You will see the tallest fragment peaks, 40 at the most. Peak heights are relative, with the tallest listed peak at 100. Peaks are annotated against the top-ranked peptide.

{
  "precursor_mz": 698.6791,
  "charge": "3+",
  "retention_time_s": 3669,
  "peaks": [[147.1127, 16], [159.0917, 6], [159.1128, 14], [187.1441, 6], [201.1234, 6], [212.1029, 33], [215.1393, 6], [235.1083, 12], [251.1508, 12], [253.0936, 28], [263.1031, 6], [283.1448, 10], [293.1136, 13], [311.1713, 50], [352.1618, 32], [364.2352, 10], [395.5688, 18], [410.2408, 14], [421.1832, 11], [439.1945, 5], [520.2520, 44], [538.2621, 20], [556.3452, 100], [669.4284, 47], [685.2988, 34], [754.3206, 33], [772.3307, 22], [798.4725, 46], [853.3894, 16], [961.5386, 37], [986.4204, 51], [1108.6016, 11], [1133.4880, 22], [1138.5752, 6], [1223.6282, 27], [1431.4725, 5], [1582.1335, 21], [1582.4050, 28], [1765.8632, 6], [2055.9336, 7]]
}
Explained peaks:
556.3452 → y5
986.4204 → b9
311.1713 → internal PNV
669.4284 → y6
798.4725 → y7
520.2520 → b5-H2O
961.5386 → y8
685.2988 → b6
754.3206 → b7-H2O
212.1029 → internal PN
352.1618 → b3
253.0936 → b2
1223.6282 → y10
1133.4880 → b10
772.3307 → b7
538.2621 → b5
853.3894 → b8-H2O
147.1127 → y1
410.2408 → internal PNVV
293.1136 → internal YE
235.1083 → internal DF-CO
1108.6016 → y9
421.1832 → b4-H2O
263.1031 → internal DF
439.1945 → b4
Best hit: DHVSVM[+15.9949]SVDFYELPNVVK (0.99)
Mods: oxidation on M6
Calculated monoisotopic mass: 2093.0139 Da
Precursor error: +0.7 ppm
Share of listed intensity explained: 82%
Bond coverage: 13 of 17
Protein match: MICOS complex subunit MIC60 (A0A3Q0KGG3)
Location: 168-185
Measured neutral mass: 2093.015 Da
Residues whose order the peaks leave open: D1-H2, P14-V17

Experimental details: The specimen is from Schistosoma mansoni. Sample conditions: material: esophageal fragment; time: adult, 45 days after mouse infection. Peptides were generated by digestion with trypsin.